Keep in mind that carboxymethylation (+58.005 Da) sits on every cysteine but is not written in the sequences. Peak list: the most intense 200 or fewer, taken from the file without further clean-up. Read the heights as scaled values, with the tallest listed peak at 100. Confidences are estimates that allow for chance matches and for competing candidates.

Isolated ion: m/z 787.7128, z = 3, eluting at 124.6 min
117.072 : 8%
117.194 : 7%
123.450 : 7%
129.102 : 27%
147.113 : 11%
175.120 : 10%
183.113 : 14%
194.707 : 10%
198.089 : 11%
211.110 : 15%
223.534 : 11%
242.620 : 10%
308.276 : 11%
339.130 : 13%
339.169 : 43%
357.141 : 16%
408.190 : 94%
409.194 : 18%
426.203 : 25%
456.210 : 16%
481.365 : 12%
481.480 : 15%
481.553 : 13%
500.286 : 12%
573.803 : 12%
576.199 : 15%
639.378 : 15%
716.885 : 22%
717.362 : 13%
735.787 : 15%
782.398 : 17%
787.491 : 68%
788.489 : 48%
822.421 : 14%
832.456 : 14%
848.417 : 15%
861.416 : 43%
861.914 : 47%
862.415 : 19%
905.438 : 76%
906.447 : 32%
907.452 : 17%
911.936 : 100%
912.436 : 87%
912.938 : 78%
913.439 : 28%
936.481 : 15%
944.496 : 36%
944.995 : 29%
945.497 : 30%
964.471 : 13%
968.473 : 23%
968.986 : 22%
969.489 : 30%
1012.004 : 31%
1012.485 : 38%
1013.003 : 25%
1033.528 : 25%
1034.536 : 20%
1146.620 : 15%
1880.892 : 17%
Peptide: (pyro)-QVQSLTCEVDALKGTNESLER
Conf.: almost certain
Modifications: cyclisation to pyroglutamate on the N-terminus | Elemental formula: C97H161N27O39S | Precursor error: +0.0 ppm | Matched intensity: 56% | Bonds covered: 10 of 20 | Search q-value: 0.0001 | Protein match: Vimentin (VIM, P08670) | Observed mass: 2360.117 Da | Order not shown by the fragments: Q1-V2, C7-A11, T15-E20
Fragment matches:
y1: 175.120
a2: 183.113
b2: 211.110
b3: 339.169
b4-18: 408.190
b4-18 isotope: 409.194
b4: 426.203
y10^2: 573.803
y7: 848.417
y15^2: 861.416
y15^2 isotope: 861.914
y15^2 2nd isotope: 862.415
y8: 905.438
y8 isotope: 906.447
y8 2nd isotope: 907.452
y16^2: 911.936
y16^2 isotope: 912.436
y16^2 2nd isotope: 912.938
y16^2 3rd isotope: 913.439
y17^2: 968.473
y18^2: 1012.004
y9: 1033.528
y9 isotope: 1034.536
y10: 1146.620

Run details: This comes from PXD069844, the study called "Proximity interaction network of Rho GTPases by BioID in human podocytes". The sample was obtained from Homo sapiens. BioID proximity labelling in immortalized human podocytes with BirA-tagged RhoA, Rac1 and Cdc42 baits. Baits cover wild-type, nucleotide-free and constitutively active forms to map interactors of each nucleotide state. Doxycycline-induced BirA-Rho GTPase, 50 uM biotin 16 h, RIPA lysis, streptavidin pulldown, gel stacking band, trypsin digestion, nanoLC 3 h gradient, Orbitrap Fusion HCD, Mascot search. Conditions of this sample: material: immortalized podocytes, streptavidin pulldown; treatment: BioID bait Rac1; genotype: wild type. Digested with trypsin. The experiment used Orbitrap Fusion as its mass spectrometer.